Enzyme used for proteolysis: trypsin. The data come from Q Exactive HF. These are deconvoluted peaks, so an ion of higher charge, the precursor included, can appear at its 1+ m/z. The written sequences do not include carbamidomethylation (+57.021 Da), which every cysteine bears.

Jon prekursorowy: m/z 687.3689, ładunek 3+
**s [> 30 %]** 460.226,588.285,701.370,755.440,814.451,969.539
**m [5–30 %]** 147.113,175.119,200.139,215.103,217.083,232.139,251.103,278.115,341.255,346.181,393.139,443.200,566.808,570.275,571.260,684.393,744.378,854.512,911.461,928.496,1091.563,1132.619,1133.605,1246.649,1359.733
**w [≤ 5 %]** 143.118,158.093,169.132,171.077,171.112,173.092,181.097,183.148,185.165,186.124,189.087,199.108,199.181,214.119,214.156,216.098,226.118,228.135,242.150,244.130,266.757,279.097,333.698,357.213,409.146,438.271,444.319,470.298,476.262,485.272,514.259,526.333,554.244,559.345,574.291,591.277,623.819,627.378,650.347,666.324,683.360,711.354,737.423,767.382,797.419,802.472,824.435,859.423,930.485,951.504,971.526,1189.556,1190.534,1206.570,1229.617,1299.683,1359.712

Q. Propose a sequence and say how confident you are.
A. {"KLVNATGAVDYNLLQNNGR": "99%"}

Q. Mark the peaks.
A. int. AV-CO 143.118; y1-NH3 158.093; int. AV 171.112; int. AT 173.092; y1 175.119; int. VN-CO 186.124; int. NL-CO 200.139; int. VN 214.119; int. LQ-CO 214.156; int. VD 215.103; int. NL 228.135; y2 232.139; int. LQ 242.150; int. DY-CO 251.103; int. YN 278.115; int. DY 279.097; b7-H2O++ 333.698; b3 341.255; y3 346.181; int. DYN 393.139; b4-NH3 438.271; y4-NH3 443.200; y4 460.226; b10-H2O++ 476.262; b10++ 485.272; b5 526.333; b11++ 566.808; y5-NH3 571.260; y5 588.285; b12++ 623.819; b6 627.378; b7 684.393; y6 701.370; b8-H2O 737.423; b8 755.440; y7-NH3 797.419; y7 814.451; b9 854.512; y8-NH3 911.461; y8 928.496; b10 969.539; y9 1091.563; b11 1132.619; y10-NH3 1189.556; y10 1206.570; b12-NH3 1229.617; b12 1246.649; b13 1359.733

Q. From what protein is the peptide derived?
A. Adenosine 5'-monophosphoramidase HNT1 (BJF96_g9035, A0A2J8F976), residues 70 to 88.

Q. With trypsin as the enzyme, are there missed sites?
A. 1 missed: after K1.

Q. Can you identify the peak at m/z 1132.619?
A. Assignment for m/z 1132.619: b11, i.e. the first 11 residues (KLVNATGAVDY), charge 1+.

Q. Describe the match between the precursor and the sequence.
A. Referenced to the computed m/z of 687.3676, the error is +1.9 ppm.